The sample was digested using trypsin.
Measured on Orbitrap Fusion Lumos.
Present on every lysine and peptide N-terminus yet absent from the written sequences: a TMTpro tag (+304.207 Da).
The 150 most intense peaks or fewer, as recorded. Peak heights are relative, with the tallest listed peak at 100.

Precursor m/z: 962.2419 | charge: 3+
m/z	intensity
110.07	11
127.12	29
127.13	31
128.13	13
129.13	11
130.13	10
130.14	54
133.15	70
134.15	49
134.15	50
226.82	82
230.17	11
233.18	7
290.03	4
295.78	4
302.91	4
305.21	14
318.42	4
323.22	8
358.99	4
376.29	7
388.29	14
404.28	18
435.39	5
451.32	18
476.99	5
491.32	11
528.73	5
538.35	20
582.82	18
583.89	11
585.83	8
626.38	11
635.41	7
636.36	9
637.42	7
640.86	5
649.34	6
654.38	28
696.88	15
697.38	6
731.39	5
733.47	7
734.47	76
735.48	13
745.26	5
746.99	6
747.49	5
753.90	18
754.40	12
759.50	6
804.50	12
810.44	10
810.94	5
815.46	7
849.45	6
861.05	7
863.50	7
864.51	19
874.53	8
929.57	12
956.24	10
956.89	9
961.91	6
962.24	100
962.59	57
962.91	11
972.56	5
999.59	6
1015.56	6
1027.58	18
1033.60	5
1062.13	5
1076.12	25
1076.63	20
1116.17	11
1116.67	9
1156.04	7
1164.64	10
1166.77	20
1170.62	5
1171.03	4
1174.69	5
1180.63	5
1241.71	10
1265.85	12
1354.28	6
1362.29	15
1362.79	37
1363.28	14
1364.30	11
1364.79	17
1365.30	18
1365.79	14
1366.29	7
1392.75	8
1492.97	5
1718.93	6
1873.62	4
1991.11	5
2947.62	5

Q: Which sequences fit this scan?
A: {"VSYPIYHIDNIVKPVSK": "99%"}

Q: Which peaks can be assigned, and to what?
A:
110.07 H immonium
127.12 tag reporter
127.13 tag reporter
128.13 tag reporter
129.13 tag reporter
130.13 tag reporter
130.14 tag reporter
133.15 tag reporter
134.15 tag reporter
134.15 tag reporter
305.21 whole tag
376.29 a1
404.28 b1
451.32 y1
491.32 b2
538.35 y2
582.82 b7^2
583.89 y5^2
626.38 a3
636.36 b3-H2O
637.42 y3
654.38 b3
696.88 b9^2
697.38 b9^2+i
734.47 y4
735.48 y4+i
746.99 y8^2
747.49 y8^2+i
753.90 b10^2
754.40 b10^2+i
759.50 int. NIVK
804.50 y9^2
810.44 b11^2
810.94 b11^2+i
861.05 y10^2
864.51 b5
929.57 y11^2
956.24 p-H2O^3
962.24 p^3
999.59 a6
1027.58 b6
1076.12 b13^2
1076.63 b13^2+i
1116.17 y14^2
1116.67 y14^2+i
1164.64 b7
1166.77 y5
1265.85 y6
1392.75 b9
1492.97 y8
1718.93 b12

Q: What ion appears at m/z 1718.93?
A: Ion b12 is the peak at m/z 1718.93: the first 12 residues (VSYPIYHIDNIV), charge 1+.